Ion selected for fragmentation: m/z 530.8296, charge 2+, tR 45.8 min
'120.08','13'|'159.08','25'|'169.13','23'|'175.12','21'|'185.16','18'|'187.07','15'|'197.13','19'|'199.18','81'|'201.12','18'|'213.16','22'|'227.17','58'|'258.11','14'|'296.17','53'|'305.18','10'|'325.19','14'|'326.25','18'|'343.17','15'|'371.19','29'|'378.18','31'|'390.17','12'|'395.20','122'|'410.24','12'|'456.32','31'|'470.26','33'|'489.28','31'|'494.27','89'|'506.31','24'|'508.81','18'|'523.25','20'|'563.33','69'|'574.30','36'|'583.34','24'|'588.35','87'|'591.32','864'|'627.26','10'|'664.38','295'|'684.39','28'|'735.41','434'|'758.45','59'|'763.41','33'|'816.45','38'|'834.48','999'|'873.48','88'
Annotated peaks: immonium F (120.08), internal TG (159.08), y1 (175.12), internal IV-CO (185.16), a2 (199.18), internal IV (213.16), b2 (227.17), b3 (326.25), y4-NH3 (489.28), y4 (506.31), y5 (563.33), y6 (664.38), y7 (735.41), y8 (834.48)
Candidate: LIVATGFIAR (very strong)
Molecular formula: C50H85N13O12; Calculated monoisotopic mass: 1059.6441 Da; Mass error: +0.5 ppm; Explained intensity: 53%; Bond coverage: 6 of 9; Protein: ACT domain-containing protein (CHLRE_18g749447v5, A0A2K3CNJ5); Precursor neutral mass: 1059.645 Da

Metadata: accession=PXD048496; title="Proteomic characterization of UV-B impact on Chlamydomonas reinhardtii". The origin of the sample is Chlamydomonas reinhardtii. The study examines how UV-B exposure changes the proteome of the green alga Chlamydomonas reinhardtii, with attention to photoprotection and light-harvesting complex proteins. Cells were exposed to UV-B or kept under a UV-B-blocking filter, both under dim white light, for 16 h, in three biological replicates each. Sample conditions: material: cells, membrane-enriched pellet; treatment: control (UV-B blocked); time: 16 h; medium: High Salt Medium. Digestion enzyme: trypsin. Instrument: Q Exactive HF.